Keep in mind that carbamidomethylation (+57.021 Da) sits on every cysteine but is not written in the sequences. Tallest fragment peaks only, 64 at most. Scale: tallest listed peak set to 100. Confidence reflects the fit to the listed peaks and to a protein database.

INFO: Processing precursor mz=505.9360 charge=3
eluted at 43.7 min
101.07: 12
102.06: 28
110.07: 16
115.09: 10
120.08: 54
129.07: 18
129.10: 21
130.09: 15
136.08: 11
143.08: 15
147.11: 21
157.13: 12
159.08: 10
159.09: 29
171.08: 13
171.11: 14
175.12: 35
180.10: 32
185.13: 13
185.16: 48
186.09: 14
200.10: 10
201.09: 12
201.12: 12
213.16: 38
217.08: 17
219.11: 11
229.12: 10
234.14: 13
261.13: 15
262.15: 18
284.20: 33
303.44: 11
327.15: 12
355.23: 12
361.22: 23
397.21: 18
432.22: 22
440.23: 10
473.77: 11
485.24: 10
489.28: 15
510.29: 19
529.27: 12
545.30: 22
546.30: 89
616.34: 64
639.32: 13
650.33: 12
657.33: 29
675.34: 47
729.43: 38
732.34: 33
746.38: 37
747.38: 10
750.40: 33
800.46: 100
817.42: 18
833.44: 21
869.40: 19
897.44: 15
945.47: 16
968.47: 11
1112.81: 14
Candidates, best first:
1. IGTWIGAAAEGQVSR	99%
Modifications: none; Formula: C66H106N20O21; Theoretical neutral mass: 1514.7841 Da; Mass error: +1.3 ppm; Explained intensity: 30%; Bonds covered: 10 of 14; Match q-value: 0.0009; Residues the ladder does not order: I1-G2, T3-I5, G6-A7
Peaks accounted for:
101.07: 12 [Imm-Q]
102.06: 28 [Imm-E]
110.07: 16 [unassigned]
115.09: 10 [unassigned]
120.08: 54 [unassigned]
129.07: 18 [unassigned]
129.10: 21 [unassigned]
130.09: 15 [unassigned]
136.08: 11 [unassigned]
143.08: 15 [unassigned]
147.11: 21 [unassigned]
157.13: 12 [unassigned]
159.08: 10 [unassigned]
159.09: 29 [Imm-W]
171.08: 13 [unassigned]
171.11: 14 [b_2]
175.12: 35 [y_1]
180.10: 32 [unassigned]
185.13: 13 [unassigned]
185.16: 48 [unassigned]
186.09: 14 [unassigned]
200.10: 10 [internal-GAA]
201.09: 12 [unassigned]
201.12: 12 [unassigned]
213.16: 38 [unassigned]
217.08: 17 [unassigned]
219.11: 11 [unassigned]
229.12: 10 [unassigned]
234.14: 13 [unassigned]
261.13: 15 [unassigned]
262.15: 18 [y_2]
284.20: 33 [unassigned]
303.44: 11 [unassigned]
327.15: 12 [unassigned]
355.23: 12 [unassigned]
361.22: 23 [y_3]
397.21: 18 [unassigned]
432.22: 22 [unassigned]
440.23: 10 [b_4-H2O]
473.77: 11 [unassigned]
485.24: 10 [unassigned]
489.28: 15 [y_4]
510.29: 19 [unassigned]
529.27: 12 [y_5-NH3]
545.30: 22 [unassigned]
546.30: 89 [y_5]
616.34: 64 [unassigned]
639.32: 13 [unassigned]
650.33: 12 [unassigned]
657.33: 29 [y_6-H2O]
675.34: 47 [y_6]
729.43: 38 [unassigned]
732.34: 33 [unassigned]
746.38: 37 [y_7]
747.38: 10 [unassigned]
750.40: 33 [unassigned]
800.46: 100 [unassigned]
817.42: 18 [y_8]
833.44: 21 [unassigned]
869.40: 19 [unassigned]
897.44: 15 [unassigned]
945.47: 16 [y_10]
968.47: 11 [unassigned]
1112.81: 14 [unassigned]
Likely also present: VLALALAGER, 2+, precursor 506.81. Ions: b_2 (213.16) | b_3 (284.20) | y_4 (432.22) | y_5 (545.30) | y_6 (616.34) | y_7 (729.43) | y_8 (800.46)

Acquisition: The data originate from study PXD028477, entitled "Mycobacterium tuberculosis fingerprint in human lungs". The study covers Homo sapiens and Mycobacterium tuberculosis H37Rv. Sample conditions: material: exhaled breath condensate; extract: total protein, trypsin digest. Proteolysis was carried out with trypsin. Spectra were acquired on Q Exactive HF-X.